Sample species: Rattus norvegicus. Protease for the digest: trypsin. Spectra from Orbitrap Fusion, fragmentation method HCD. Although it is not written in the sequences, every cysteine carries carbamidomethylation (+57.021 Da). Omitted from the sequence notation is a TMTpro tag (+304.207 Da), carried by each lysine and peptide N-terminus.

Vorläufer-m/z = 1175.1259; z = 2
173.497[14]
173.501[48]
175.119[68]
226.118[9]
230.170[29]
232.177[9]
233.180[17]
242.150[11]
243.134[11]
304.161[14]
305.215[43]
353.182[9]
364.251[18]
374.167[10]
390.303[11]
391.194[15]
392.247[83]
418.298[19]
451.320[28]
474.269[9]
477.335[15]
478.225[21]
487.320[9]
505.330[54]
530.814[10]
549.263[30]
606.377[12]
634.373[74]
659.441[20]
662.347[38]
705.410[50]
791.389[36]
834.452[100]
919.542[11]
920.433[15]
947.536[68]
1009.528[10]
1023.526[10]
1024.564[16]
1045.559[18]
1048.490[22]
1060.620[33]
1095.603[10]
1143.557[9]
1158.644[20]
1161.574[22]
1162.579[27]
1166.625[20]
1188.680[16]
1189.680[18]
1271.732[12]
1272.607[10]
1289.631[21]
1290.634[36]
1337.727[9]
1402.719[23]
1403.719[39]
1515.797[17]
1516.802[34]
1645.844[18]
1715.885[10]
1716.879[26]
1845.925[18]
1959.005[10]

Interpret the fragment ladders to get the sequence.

A precursor at m/z 1175.1259 with charge 2+ means a neutral mass of 2348.237 Da.

y-ion ladder, read starting at the C-terminus, from H2O plus a proton (19.018):
y1 175.119: +156.101 = R
y2 304.161: +129.042 = E
y3 391.194: +87.033 = S
y4 478.225: +87.031 = S
y5 549.263: +71.038 = A
y6 662.347: +113.084 = L/I
y7 791.389: +129.042 = E
y8 920.433: +129.044 = E
y9 1048.490: +128.057 = Q
y10 1161.574: +113.084 = L/I
y11 1289.631: +128.057 = Q
y12 1402.719: +113.088 = L/I
y13 1515.797: +113.078 = L/I
y15 1715.885: +200.088 = possibly A + E
From the final y ion to the whole peptide (MH+): 633.36 = a gap, left open

From a start of one proton (1.007), the b ions read from the N-terminal end:
b1 392.247: +391.240 = S with the terminal +304.21
b2 505.330: +113.083 = L/I
b3 634.373: +129.043 = E
b4 705.410: +71.037 = A
b5 834.452: +129.042 = E
b6 947.536: +113.084 = L/I
b7 1060.620: +113.084 = L/I
b8 1188.680: +128.060 = Q

SLEAEILQLQEELASSER, calculated mass 2348.240 Da, is the peptide that was matched. The mass differences alone cannot distinguish L from I.

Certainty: high
Fragment annotation:
175.119: y1
304.161: y2
391.194: y3
478.225: y4
549.263: y5
662.347: y6
791.389: y7
920.433: y8
1048.490: y9
1161.574: y10
1289.631: y11
1402.719: y12
1515.797: y13
1715.885: y15
392.247: b1
505.330: b2
634.373: b3
705.410: b4
834.452: b5
947.536: b6
1060.620: b7
1188.680: b8
374.167: y3-NH3
1143.557: y10-H2O
1272.607: y11-NH3
487.320: b2-H2O
364.251: a1
477.335: a2
606.377: a3
919.542: a6
242.150: int(LQ)
243.134: int(LE)
305.215: tag ion
1162.579: y10 iso1
1189.680: b8 iso1
1403.719: y12 iso1